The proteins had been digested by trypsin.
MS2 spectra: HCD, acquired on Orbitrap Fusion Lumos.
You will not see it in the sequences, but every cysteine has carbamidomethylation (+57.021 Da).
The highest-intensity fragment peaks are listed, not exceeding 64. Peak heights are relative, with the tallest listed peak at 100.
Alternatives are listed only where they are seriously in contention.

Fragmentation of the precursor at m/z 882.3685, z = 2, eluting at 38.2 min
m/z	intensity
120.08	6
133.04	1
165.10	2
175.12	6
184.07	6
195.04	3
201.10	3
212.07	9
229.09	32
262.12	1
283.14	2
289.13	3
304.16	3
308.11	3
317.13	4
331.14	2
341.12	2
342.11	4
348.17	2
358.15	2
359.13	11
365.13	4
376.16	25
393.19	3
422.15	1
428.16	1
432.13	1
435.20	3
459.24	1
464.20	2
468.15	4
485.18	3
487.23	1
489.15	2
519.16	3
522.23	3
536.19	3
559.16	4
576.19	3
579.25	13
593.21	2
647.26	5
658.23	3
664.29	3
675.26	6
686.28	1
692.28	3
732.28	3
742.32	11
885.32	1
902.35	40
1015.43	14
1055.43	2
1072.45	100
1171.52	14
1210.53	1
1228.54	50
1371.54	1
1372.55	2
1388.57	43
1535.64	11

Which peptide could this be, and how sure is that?
NNFCGVGICYGSMER, 0.99

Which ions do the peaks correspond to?
120.08 → F immonium
133.04 → C(cam) immonium
175.12 → y1
201.10 → a2
212.07 → b2-NH3
229.09 → b2
262.12 → internal NF
304.16 → y2
308.11 → internal FC
317.13 → internal CGV
348.17 → a3
358.15 → b3-H2O
359.13 → b3-NH3
365.13 → internal FCG
376.16 → b3
422.15 → internal NFC
435.20 → y3
464.20 → internal FCGV
519.16 → b4-NH3
522.23 → y4
536.19 → b4
576.19 → b5-NH3
579.25 → y5
593.21 → b5
664.29 → a6
675.26 → b6-NH3
686.28 → y12-NH3^2
692.28 → b6
732.28 → b7-NH3
742.32 → y6
885.32 → y7-NH3
902.35 → y7
1015.43 → y8
1055.43 → y9-NH3
1072.45 → y9
1171.52 → y10
1210.53 → y11-H2O
1228.54 → y11
1371.54 → y12-NH3
1388.57 → y12
1535.64 → y13

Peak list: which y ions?
y1, y2, y3, y4, y5, y6, y7, y8, y9, y10, y11, y12 and y13.

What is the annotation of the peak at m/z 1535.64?
At m/z 1535.64 the ion is y13, which denotes the last 13 residues (FCGVGICYGSMER), charge 1+.

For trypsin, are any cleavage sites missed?
No site was missed.

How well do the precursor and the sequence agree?
The calculated m/z is 882.3685, so the error is -0.1 ppm.